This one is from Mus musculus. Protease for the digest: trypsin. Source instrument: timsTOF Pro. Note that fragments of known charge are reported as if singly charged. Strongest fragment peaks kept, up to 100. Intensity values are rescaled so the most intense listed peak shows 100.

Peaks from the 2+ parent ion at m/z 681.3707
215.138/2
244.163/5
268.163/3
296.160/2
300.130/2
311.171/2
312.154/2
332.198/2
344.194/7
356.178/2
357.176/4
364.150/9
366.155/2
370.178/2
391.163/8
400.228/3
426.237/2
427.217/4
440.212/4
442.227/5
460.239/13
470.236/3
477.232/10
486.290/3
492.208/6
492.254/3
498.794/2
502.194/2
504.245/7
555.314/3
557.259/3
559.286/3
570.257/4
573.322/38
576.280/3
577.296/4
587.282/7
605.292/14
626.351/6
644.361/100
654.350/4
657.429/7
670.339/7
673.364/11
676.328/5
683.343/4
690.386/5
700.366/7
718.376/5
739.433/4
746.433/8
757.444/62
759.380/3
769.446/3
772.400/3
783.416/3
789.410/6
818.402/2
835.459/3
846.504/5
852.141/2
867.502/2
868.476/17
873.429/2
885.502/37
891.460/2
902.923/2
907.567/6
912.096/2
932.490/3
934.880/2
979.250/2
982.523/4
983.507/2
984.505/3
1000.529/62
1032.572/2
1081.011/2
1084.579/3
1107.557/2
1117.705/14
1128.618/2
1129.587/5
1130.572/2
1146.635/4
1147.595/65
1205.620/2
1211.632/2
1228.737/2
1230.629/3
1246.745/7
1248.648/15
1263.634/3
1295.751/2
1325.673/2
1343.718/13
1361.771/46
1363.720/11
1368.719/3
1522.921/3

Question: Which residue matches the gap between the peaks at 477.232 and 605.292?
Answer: Here the gap is 128.060, a match for glutamine (Q) with its residue mass of 128.059.

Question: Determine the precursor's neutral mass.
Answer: 1360.727 Da, i.e. (m/z − 1.00728) × 2.

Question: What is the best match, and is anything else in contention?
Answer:
  LTFDQLALESPK (prob. 99%)

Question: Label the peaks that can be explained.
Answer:
y6 644.361
y10 1147.595
y7 757.444
y9 1000.529
y5 573.322
y8 885.502
y8-NH3 868.476
y11 1248.648
b5 605.292
y4 460.239
b4 477.232
TFD internal 364.150
FDQ internal 391.163
b3-H2O 344.194
FDQL internal 504.245
b5-H2O 587.282
b6-H2O 700.366
b7 789.410
y6-H2O 626.351
TFDQ internal 492.208
y2 244.163
y4-H2O 442.227
b6 718.376
y10-H2O 1129.587
a5 577.296
DQL internal 357.176
y9-H2O 982.523
LESP internal 427.217
y7-H2O 739.433
y11-H2O 1230.629
y5-H2O 555.314
y9-NH3 isotope 984.505
y9-NH3²⁺ 492.254
y9-NH3 983.507
b2 215.138
y10-NH3 1130.572

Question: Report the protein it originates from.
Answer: Large ribosomal subunit protein eL18 (Rpl18, P35980), residues 121 to 132.

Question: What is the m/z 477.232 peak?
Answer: At m/z 477.232 the ion is b4, which denotes the first 4 residues (LTFD), charge 1+.